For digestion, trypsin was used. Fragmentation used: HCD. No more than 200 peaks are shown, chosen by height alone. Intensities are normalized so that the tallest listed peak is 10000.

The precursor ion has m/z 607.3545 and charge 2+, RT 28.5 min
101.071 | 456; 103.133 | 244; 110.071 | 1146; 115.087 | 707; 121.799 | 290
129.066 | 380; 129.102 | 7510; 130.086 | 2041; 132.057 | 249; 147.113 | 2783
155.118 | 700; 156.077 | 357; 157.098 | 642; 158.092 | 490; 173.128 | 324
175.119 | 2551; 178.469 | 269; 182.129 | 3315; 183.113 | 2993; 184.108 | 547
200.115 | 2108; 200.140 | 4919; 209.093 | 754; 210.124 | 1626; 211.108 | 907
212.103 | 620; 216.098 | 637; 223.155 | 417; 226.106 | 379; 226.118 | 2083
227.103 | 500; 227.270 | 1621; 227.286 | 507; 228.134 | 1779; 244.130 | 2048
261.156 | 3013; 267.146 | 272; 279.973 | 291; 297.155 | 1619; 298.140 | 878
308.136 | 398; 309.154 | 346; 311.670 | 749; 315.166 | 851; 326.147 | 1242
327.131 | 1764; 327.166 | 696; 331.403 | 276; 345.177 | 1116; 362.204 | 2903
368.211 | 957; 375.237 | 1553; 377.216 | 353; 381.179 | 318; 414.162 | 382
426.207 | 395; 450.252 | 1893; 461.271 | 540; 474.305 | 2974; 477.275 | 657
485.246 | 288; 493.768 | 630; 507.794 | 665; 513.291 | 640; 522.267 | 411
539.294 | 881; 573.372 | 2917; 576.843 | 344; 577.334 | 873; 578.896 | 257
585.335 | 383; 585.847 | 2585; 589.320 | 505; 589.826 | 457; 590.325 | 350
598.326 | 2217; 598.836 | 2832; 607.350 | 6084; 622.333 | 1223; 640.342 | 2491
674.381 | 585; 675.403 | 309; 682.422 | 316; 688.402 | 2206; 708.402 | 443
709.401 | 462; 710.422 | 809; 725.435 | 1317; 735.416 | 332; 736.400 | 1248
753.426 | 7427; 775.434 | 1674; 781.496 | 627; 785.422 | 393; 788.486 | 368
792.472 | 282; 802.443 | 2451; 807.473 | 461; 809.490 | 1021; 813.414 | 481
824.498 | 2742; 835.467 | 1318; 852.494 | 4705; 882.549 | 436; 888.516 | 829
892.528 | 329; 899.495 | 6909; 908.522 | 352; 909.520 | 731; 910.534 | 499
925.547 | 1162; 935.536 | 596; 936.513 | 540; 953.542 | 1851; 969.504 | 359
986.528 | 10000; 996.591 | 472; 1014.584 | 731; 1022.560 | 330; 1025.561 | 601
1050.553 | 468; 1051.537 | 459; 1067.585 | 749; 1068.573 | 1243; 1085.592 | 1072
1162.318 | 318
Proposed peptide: [Carbamyl]-RPEITLVTNK
Reliability: fairly high
Mods: carbamylation on the N-terminus; Calculated monoisotopic mass: 1212.6826 Da; Precursor error: +9.7 ppm; Backbone bonds with an ion: 8 of 9; Observed mass: 1212.694 Da; Residues the ladder does not order: P2-E3
Interpreted peaks: [(129.102, "y1-H2O"), (130.086, "y1-NH3"), (147.113, "y1"), (200.115, "b1"), (244.130, "y2-NH3"), (261.156, "y2"), (297.155, "internal VTN-H2O"), (311.670, "b5-H2O^2"), (315.166, "internal VTN"), (345.177, "y3-NH3"), (362.204, "y3"), (368.211, "b6-H2O^2"), (377.216, "b6^2"), (426.207, "b3"), (461.271, "y4"), (477.275, "b8^2"), (507.794, "y9^2"), (522.267, "b4-NH3"), (539.294, "b4"), (598.836, "p-NH3^2"), (607.350, "p^2"), (622.333, "b5-H2O"), (640.342, "b5"), (675.403, "y6"), (725.435, "a6"), (735.416, "b6-H2O"), (736.400, "b6-NH3"), (753.426, "b6"), (788.486, "y7"), (824.498, "a7"), (835.467, "b7-NH3"), (852.494, "b7"), (925.547, "a8"), (935.536, "b8-H2O"), (936.513, "b8-NH3"), (953.542, "b8"), (1014.584, "y9"), (1050.553, "b9-NH3"), (1067.585, "b9")]